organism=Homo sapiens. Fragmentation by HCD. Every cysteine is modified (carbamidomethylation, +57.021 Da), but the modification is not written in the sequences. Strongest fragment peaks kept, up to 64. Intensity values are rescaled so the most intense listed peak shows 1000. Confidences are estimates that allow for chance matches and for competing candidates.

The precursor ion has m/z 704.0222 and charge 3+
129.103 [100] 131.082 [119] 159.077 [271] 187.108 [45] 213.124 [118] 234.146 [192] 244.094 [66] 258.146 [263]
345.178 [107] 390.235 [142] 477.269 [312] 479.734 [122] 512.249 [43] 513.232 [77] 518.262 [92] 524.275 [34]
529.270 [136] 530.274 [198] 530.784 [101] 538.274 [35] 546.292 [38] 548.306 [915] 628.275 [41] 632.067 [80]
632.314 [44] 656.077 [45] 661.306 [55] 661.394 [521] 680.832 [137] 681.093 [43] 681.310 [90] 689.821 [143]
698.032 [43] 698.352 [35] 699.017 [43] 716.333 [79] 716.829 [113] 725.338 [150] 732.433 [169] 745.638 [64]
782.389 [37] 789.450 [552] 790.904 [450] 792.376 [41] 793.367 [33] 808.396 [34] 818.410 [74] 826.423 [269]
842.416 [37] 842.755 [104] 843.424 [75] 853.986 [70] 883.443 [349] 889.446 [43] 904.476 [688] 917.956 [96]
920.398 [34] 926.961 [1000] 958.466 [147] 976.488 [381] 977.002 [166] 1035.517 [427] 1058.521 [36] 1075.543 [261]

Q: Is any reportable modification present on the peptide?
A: No, none.

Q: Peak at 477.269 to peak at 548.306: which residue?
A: The observed gap, 71.037, agrees with the residue mass of alanine (A), 71.037.

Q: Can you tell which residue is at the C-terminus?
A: The residue is lysine (K).

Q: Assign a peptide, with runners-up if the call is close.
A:
  SAVSNAGSKSSVMDGAIASGVSK (confidence 0.99)

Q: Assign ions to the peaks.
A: y(2) (234.15), y(4) (390.24), y(5) (477.27), y(6) (548.31), y(7) (661.39), y(8) (732.43), y(9) (789.45), y(10) (904.48), y(11) (1035.52), y(11)++ (518.26), y(17)++ (790.90), y(18)++ (826.42), y(19)++ (883.44), y(20)++ (926.96), b(2) (159.08), b(3) (258.15), b(4) (345.18), b(10) (889.45), b(12) (1075.54), b(12)++ (538.27), b(14)++ (661.31), b(15)++ (689.82), b(16)++ (725.34), y(1)-H2O (129.10), y(4)-NH3++ (187.11), y(17)-NH3++ (782.39), y(20)-H2O++ (917.96), b(6)-H2O (512.25), b(6)-NH3 (513.23), b(11)-H2O (958.47), b(11)-H2O++ (479.73), b(12)-NH3 (1058.52), b(12)-H2O++ (529.27), b(15)-NH3++ (681.31), b(16)-H2O++ (716.33), b(16)-NH3++ (716.83), b(18)-H2O++ (808.40), a(2) (131.08), parent-NH3+++ (698.35), int. DGA (244.09)

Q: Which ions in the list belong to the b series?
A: b2, b3, b4, b10, b12, b14, b15 and b16.